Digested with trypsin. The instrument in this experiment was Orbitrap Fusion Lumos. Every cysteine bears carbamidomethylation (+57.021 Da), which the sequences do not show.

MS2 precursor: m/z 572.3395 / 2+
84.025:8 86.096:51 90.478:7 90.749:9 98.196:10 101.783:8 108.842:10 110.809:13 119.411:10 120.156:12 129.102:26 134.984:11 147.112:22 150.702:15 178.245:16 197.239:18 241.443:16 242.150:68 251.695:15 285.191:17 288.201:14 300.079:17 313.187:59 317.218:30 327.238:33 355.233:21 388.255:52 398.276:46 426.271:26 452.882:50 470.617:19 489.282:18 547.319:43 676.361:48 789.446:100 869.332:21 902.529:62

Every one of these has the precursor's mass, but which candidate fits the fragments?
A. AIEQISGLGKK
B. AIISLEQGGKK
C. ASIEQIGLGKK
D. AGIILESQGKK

The answer is D. Matched b and y fragment ions: 1 for A, 1 for B, 1 for C and 7 for D.

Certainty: 99%
Explained peaks: y7 at 789.446; b3 at 242.150; y8 at 902.529; imm. L/I at 86.096; y6 at 676.361; y5 at 547.319; a4 at 327.238; y1-18 at 129.102; y1 at 147.112; b4 at 355.233